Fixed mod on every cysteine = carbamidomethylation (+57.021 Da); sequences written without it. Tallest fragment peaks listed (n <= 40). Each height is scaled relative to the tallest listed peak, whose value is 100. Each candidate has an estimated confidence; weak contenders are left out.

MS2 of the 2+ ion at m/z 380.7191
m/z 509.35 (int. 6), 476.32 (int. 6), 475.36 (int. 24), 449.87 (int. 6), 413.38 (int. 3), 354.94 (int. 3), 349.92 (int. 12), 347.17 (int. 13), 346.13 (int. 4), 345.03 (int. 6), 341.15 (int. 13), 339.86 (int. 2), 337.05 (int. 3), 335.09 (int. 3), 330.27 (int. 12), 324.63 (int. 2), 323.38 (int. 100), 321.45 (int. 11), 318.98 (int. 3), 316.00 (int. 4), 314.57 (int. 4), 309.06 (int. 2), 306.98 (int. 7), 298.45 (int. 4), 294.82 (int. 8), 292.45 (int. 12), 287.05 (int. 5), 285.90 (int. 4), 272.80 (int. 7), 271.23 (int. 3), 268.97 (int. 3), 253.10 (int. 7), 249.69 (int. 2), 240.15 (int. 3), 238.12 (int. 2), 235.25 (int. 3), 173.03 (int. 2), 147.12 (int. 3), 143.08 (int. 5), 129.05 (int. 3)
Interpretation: DGLKTAR [uncertain] or DGIKRAT [outside chance]
Ions assigned, taking the likeliest candidate: 173.03 b2+ | 323.38 y6++ | 330.27 y3-NH3+ | 347.17 y3+ | 475.36 y4+ | 476.32 y4+ M+1

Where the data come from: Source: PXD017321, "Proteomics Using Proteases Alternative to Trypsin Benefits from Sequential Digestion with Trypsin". The sample was taken from Schizosaccharomyces pombe OY26. Conditions of this sample: strain: oy26; material: whole cell lysate; extract: in-gel digest with AspN. enzyme=Asp-N. Data were collected with CID fragmentation on LTQ Orbitrap Elite. Fragments were measured at unit resolution, so match them within 0.5 m/z.